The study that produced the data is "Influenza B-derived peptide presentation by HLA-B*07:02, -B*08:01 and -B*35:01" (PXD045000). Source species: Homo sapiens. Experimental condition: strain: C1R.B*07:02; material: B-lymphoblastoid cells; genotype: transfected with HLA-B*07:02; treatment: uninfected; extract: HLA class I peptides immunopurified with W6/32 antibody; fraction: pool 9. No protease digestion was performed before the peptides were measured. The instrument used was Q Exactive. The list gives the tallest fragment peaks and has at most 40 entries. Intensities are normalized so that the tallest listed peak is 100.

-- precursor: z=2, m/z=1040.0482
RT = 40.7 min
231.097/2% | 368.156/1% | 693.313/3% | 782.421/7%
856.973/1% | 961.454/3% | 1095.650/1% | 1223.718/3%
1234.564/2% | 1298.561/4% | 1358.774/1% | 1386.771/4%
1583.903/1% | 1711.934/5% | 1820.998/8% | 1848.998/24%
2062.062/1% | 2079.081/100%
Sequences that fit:
  VKRELQELVQYPVEHPD - high, 90%
Molecular formula: C93H147N25O29
Calculated mass: 2078.0797 Da
Bonds covered: 5 of 16
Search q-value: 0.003
Source protein: Transitional endoplasmic reticulum ATPase (VCP, P55072)
Protein positions: 485-501
Taxon: Homo sapiens
Observed mass: 2078.082 Da
Residues the ladder does not order: V1-V9, P12-E14, P16-D17
Ions assigned:
2079.081 → p
1848.998 → b15
1820.998 → a15
1711.934 → b14
1386.771 → b11
693.313 → y6
1223.718 → b10
231.097 → y2
1095.650 → b9
368.156 → y3
1358.774 → a11